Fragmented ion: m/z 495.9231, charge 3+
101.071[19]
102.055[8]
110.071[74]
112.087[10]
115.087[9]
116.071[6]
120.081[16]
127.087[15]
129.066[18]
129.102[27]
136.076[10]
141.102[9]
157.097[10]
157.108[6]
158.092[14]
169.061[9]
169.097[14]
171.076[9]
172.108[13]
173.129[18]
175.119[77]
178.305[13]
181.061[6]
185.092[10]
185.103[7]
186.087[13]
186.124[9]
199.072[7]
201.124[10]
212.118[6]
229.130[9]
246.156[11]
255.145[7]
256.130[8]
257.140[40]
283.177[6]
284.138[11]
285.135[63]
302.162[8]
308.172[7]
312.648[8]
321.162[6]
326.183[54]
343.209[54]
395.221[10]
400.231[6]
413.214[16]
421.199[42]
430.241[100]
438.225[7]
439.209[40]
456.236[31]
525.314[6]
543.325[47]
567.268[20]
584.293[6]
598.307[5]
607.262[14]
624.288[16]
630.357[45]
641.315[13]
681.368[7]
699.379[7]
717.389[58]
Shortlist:
#1 HFK[Carbamyl]QGQSSLSPAR (90%)
Modifications: carbamylation on K3; Molecular formula: C63H100N22O20; Calculated mass: 1484.7484 Da; Error: -0.6 ppm; Matched intensity: 78%; Bond coverage: 11 of 12; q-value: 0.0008; Stretches of unproven order: H1-F2
Labelled peaks:
* 175.119 = y1
* 246.156 = y2
* 343.209 = y3
* 172.108 = y3++
* 430.241 = y4
* 543.325 = y5
* 630.357 = y6
* 717.389 = y7
* 285.135 = b2
* 456.236 = b3
* 584.293 = b4
* 641.315 = b5
* 321.162 = b5++
* 157.108 = y1-H2O
* 158.092 = y1-NH3
* 229.130 = y2-NH3
* 326.183 = y3-NH3
* 413.214 = y4-NH3
* 525.314 = y5-H2O
* 699.379 = y7-H2O
* 438.225 = b3-H2O
* 439.209 = b3-NH3
* 567.268 = b4-NH3
* 284.138 = b4-NH3++
* 624.288 = b5-NH3
* 312.648 = b5-NH3++
* 257.140 = a2
* 141.102 = internal PA-CO
* 157.097 = internal SP-CO
* 169.097 = internal PA
* 173.129 = internal SL-CO
* 185.092 = internal SP
* 186.087 = internal QG
* 201.124 = internal SL
* 256.130 = internal SPA
* 101.071 = imm Q
* 110.071 = imm H
* 112.087 = imm R-NH3
* 120.081 = imm F

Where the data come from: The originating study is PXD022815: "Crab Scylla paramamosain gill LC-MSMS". Taxonomy: Scylla paramamosain. The protease used was trypsin. MS instrument: Orbitrap Fusion Lumos | fragmentation: HCD.